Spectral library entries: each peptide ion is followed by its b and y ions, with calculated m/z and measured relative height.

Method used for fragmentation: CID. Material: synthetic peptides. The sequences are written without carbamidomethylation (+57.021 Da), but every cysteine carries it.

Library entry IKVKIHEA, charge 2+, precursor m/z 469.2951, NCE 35
219.098 40 y2
242.186 230 b2
299.171 20 y5^2+
341.255 110 b3
356.156 110 y3
360.250 40 b6^2+
412.753 370 y7^2+
424.771 579 b7^2+
582.434 40 b5
597.336 190 y5
696.404 999 y6
719.493 240 b6
824.499 40 y7

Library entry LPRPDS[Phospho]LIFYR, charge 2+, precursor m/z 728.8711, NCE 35
211.144 10 b2
338.182 100 y2
356.213 50 y5^2+
367.245 150 b3
373.665 60 b6^2+
430.207 20 b7^2+
439.712 50 y6^2+
485.251 320 y3
486.749 110 b8^2+
497.226 30 y7^2+
545.752 60 y8^2+
560.284 40 b9^2+
579.325 490 b5
598.335 250 y4
623.803 569 y9^2+
672.329 619 y10^2+
711.419 999 y5
746.323 10 b6
859.407 40 b7
878.417 340 y6
972.491 160 b8
993.444 150 y7
1090.497 230 y8
1119.560 50 b9
1282.623 50 b10

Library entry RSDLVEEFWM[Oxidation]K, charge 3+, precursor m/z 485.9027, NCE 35
147.113 60 y1
244.140 20 b2
286.164 390 b5^2+
294.148 110 y2
314.152 170 y4^2+
350.685 360 b6^2+
359.167 40 b3
378.673 220 y5^2+
415.206 330 b7^2+
443.194 829 y6^2+
472.251 859 b4
480.228 340 y3
492.728 20 y7^2+
549.270 20 y8^2+
571.320 999 b5
581.780 100 b9^2+
606.784 40 y9^2+
627.296 509 y4
655.298 689 b10^2+
700.362 320 b6
756.339 420 y5
829.405 240 b7
885.381 460 y6
976.473 20 b8

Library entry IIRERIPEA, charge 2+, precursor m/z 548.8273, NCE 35
219.098 30 y2
227.175 180 b2
256.663 10 b4^2+
316.150 290 y3
334.714 450 b5^2+
357.693 30 y6^2+
383.277 110 b3
391.256 110 b6^2+
429.234 80 y4
435.743 100 y7^2+
439.782 110 b7^2+
492.285 250 y8^2+
504.303 999 b8^2+
512.319 340 b4
585.336 220 y5
668.420 70 b5
714.378 230 y6
781.504 50 b6
870.479 30 y7
878.557 40 b7
983.563 20 y8

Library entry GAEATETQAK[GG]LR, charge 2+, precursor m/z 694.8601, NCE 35
258.108 50 b3
288.203 340 y2
329.146 100 b4
415.746 20 y6^2+
430.193 200 b5
480.267 20 y7^2+
530.341 649 y3
551.262 10 b10^2+
559.236 140 b6
566.309 320 y9^2+
601.378 719 y4
607.804 20 b11^2+
630.831 290 y10^2+
660.284 150 b7
666.349 120 y11^2+
729.437 420 y5
788.342 130 b8
830.484 999 y6
859.379 190 b9
959.527 559 y7
1060.575 519 y8
1101.517 320 b10
1131.612 90 y9
1214.601 180 b11
1260.654 20 y10

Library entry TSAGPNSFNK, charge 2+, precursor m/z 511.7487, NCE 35
147.113 20 y1
189.087 240 b2
260.124 80 b3
261.156 90 y2
317.146 150 b4
353.680 170 y6^2+
382.190 70 y7^2+
408.224 90 y3
417.709 939 y8^2+
461.225 250 y9^2+
495.256 310 y4
528.241 30 b6
609.299 40 y5
615.273 30 b7
706.352 529 y6
762.342 30 b8
763.373 869 y7
834.410 999 y8
876.385 70 b9
921.442 30 y9

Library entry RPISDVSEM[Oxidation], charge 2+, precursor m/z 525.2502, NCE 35
166.053 384 y1
254.161 77 b2
295.096 108 y2
367.245 292 b3
378.206 31 b7^2+
382.128 292 y3
442.727 123 b8^2+
454.277 61 b4
481.196 61 y4
569.304 92 b5
596.223 31 y5
668.373 692 b6
683.255 123 y6
755.405 430 b7
796.339 46 y7
884.447 999 b8

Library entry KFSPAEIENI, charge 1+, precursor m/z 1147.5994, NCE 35
363.203 20 b3
460.255 10 b4
488.271 30 y4
531.293 70 b5
617.314 40 y5
660.335 410 b6
688.351 10 y6
773.419 809 b7
785.404 909 y7
872.436 450 y8
902.462 999 b8
1016.505 799 b9
1019.504 210 y9

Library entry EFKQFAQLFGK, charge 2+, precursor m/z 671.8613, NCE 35
277.118 70 b2
332.195 110 y6^2+
351.203 20 y3
405.213 70 b3
469.758 40 y8^2+
496.764 70 b8^2+
533.806 340 y9^2+
570.298 20 b9^2+
592.345 260 y5
598.809 120 b10^2+
607.340 260 y10^2+
663.382 999 y6
751.377 60 b6
938.509 370 y8
992.520 50 b8
1066.604 270 y9
1196.610 50 b10
1213.673 759 y10

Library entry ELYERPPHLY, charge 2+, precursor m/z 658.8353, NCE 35
243.134 60 b2
295.165 150 y2
391.719 40 y6^2+
394.701 10 b6^2+
406.197 30 b3
432.224 60 y3
443.227 30 b7^2+
456.240 30 y7^2+
511.756 999 b8^2+
529.277 50 y4
535.240 40 b4
537.772 290 y8^2+
568.298 899 b9^2+
594.314 120 y9^2+
626.330 619 y5
691.341 480 b5
782.431 280 y6
788.394 30 b6
885.446 20 b7
911.473 210 y7
1022.505 290 b8
1074.537 290 y8
1135.589 20 b9

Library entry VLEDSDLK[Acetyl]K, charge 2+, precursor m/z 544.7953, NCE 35
213.160 240 b2
317.218 90 y2
342.202 60 b3
430.302 60 y3
438.719 50 y7^2+
457.229 70 b4
471.743 10 b8^2+
495.261 110 y8^2+
632.361 120 y5
659.288 40 b6
747.388 270 y6
772.372 40 b7
876.431 999 y7
942.478 100 b8
989.515 50 y8

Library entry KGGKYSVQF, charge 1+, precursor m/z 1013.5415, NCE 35
371.240 130 b4
534.303 80 b5
621.336 120 b6
643.309 20 y5
720.404 999 b7
771.404 80 y6
828.425 160 y7
848.462 849 b8
885.446 420 y8

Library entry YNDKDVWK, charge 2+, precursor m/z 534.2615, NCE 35
261.121 120 b4^2+
278.114 270 b2
333.192 340 y2
338.195 10 y5^2+
393.140 220 b3
395.708 60 y6^2+
432.261 809 y3
452.730 729 y7^2+
461.209 40 b7^2+
521.235 90 b4
547.287 280 y4
636.262 859 b5
675.382 440 y5
735.331 400 b6
790.409 999 y6
904.452 280 y7
921.410 639 b7